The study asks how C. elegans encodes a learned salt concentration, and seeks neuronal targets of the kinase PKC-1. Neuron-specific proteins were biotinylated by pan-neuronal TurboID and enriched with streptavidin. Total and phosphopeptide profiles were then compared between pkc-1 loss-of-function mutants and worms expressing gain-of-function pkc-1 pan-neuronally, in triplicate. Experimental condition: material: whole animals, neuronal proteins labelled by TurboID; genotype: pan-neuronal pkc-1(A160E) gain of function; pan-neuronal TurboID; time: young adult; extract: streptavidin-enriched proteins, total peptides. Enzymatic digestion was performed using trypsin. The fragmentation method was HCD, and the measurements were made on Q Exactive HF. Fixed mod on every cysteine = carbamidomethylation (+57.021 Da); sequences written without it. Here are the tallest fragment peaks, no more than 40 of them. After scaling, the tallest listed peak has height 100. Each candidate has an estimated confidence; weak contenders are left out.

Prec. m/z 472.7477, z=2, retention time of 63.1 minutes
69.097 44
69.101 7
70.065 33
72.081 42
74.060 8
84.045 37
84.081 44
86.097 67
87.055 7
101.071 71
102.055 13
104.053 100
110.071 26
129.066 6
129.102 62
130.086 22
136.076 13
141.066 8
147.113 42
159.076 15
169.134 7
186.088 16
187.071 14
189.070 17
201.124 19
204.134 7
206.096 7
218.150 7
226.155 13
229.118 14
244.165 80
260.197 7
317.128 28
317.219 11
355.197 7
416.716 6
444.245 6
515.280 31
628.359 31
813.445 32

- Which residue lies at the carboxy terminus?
  Lysine (K).

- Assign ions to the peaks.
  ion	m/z
y(1) +K	147.113
y(2) +P	244.165
y(4) +AE	444.245
y(5) +A	515.280
y(6) +I	628.359
y(8) +GQ	813.445
b(2) +MG	189.070
b(3) +Q	317.128
y(1)-H2O	129.102
y(1)-NH3	130.086
y(2)-H2O	226.155
y(3)-H2O	355.197
int GQ	186.088
immonium P	70.065
immonium E-H2O	84.045
immonium K-NH3	84.081
immonium L/I	86.097
immonium Q	101.071
immonium E	102.055
immonium M	104.053

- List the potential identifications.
  MGQIAAEPK
How sure: near certain

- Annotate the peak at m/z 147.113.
  The peak at m/z 147.113 is assigned to y(1), which represents the last residue (K), charge 1+.